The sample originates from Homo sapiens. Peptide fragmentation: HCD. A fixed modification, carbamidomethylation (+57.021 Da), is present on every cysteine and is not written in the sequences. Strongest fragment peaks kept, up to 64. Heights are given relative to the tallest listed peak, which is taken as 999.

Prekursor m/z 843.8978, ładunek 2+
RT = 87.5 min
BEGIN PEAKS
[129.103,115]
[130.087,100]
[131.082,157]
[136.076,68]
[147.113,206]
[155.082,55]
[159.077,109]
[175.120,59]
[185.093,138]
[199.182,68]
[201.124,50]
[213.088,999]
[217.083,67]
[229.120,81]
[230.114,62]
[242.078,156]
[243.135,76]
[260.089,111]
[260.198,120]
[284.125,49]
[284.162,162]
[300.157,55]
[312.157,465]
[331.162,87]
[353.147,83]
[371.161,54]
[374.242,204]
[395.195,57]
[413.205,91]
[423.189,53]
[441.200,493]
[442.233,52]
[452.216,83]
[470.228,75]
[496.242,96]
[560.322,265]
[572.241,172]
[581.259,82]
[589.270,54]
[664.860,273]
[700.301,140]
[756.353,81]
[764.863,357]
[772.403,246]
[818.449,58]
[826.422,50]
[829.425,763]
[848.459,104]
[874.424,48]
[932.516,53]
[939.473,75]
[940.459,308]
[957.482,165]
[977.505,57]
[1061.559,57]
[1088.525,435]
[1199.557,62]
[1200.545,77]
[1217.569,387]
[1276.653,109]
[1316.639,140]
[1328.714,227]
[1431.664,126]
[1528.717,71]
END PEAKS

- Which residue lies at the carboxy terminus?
  K, that is, lysine.

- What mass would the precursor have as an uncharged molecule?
  The expression (m/z − 1.00728) × 2 evaluates to 1685.781 Da.

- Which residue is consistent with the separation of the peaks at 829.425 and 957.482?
  A difference of 128.057 is observed; it matches glutamine (Q), residue mass 128.059.

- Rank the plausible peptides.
  SAPDVEMQGPDWNLK (0.99)

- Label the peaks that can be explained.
  y1-H2O: 129.103
y1-NH3: 130.087
a2: 131.082
y1: 147.113
int. GP: 155.082
b2: 159.077
int. PD-CO: 185.093
int. VE-CO: 201.124
int. PD: 213.088
int. VE: 229.120
y2: 260.198
int. APD: 284.125
int. PDV: 312.157
b4-H2O: 353.147
b4: 371.161
y3: 374.242
int. PDVE: 441.200
a5: 442.233
b5-H2O: 452.216
b5: 470.228
y4: 560.322
int. PDVEM: 572.241
b6-H2O: 581.259
int. PDVEMQ: 700.301
y13-NH3²⁺: 756.353
y13²⁺: 764.863
y6: 772.403
y7: 829.425
y8-H2O: 939.473
y8-NH3: 940.459
y8: 957.482
y9: 1088.525
y10-H2O: 1199.557
y10-NH3: 1200.545
y10: 1217.569
y11: 1316.639
y12: 1431.664
y13: 1528.717

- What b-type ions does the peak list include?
  b2, b4 and b5.

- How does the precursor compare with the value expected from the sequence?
  By calculation the m/z is 843.8932, which means an error of +5.4 ppm.